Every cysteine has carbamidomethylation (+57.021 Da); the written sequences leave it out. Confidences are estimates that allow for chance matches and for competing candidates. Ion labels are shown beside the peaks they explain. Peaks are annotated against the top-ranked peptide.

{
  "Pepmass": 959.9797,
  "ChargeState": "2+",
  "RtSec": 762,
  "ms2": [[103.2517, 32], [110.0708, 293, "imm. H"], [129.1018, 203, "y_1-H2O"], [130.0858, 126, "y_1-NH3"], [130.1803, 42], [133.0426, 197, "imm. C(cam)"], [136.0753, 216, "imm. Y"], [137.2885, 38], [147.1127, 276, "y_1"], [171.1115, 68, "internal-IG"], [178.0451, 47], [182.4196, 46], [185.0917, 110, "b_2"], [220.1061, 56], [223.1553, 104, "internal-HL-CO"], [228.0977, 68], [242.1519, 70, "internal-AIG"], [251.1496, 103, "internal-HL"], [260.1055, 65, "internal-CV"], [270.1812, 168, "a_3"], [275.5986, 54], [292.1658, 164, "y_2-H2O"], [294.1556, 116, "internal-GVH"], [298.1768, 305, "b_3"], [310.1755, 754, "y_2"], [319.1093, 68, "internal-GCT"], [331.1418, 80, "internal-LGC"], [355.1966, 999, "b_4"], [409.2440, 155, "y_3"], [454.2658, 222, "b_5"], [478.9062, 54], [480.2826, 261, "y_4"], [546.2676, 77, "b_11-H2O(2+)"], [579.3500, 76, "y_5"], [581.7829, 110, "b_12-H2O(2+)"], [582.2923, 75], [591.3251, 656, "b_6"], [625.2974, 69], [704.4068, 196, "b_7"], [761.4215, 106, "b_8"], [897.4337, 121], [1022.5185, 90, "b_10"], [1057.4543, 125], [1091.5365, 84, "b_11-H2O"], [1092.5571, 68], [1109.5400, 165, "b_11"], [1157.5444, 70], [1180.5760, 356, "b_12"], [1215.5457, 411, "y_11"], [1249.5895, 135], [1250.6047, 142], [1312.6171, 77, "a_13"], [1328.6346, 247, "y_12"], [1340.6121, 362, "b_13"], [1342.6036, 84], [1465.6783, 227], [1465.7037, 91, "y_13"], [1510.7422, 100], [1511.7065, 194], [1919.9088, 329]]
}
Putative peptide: (ac)-AAIGVHLGCTSACVAVYK
Assignment confidence: confident, 99%
PTMs: acetylation on the N-terminus; Molecular formula: C83H135N23O25S2; Theoretical neutral mass: 1917.9441 Da; Mass error: +0.4 ppm; Intensity explained: 79%; Backbone bonds with an ion: 15 of 17; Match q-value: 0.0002

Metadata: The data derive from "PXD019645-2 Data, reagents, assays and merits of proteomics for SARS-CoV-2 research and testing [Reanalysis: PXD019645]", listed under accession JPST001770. The digesting enzyme was trypsin. The data come from Orbitrap Fusion Lumos.